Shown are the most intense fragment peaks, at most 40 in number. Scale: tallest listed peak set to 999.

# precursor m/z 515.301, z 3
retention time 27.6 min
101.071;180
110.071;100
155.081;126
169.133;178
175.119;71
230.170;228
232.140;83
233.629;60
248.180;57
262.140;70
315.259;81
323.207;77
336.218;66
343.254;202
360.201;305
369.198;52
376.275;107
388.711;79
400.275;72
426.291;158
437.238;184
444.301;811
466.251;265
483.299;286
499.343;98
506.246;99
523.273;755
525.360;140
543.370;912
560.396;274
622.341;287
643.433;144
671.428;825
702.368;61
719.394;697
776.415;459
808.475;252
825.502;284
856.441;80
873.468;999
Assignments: {"y9": 873.468, "b3": 543.370, "b4": 671.428, "b2": 444.301, "y5": 523.273, "y7": 719.394, "y8": 776.415, "y7^2+": 360.201, "y6": 622.341, "b6": 825.502, "y4": 466.251, "b6-NH3": 808.475, "tag ion": 230.170, "b1": 343.254, "y9^2+": 437.238, "immonium Q": 101.071, "b2-H2O": 426.291, "a4": 643.433, "b3-H2O": 525.360, "int(PG)": 155.081, "immonium H": 110.071, "y5-NH3": 506.246, "y2": 232.140, "a1": 315.259, "y9-NH3": 856.441, "y8^2+": 388.711, "y1": 175.119, "y5^2+": 262.140, "y7-NH3": 702.368, "y4^2+": 233.629, "y3": 369.198}
ID: [TMT6plex]-ITVQPGPVGPHGR (confident, 99%)
Molecular formula: C66[13C]4H115N20[15N]O18 | Calculated monoisotopic mass: 1542.8834 Da | Share of listed intensity explained: 88% | Backbone bonds with an ion: 12 of 12 | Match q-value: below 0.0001 | Taxon: Felis catus

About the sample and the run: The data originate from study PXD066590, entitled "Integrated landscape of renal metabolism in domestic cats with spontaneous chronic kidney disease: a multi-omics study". Sample source (organism): Felis catus. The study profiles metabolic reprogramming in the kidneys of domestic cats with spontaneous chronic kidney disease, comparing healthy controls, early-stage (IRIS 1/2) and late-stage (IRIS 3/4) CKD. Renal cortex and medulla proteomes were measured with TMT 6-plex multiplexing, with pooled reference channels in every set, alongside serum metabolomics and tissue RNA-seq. Sample details: material: kidney medulla. Enzyme: trypsin. Which instrument? Orbitrap Fusion Lumos.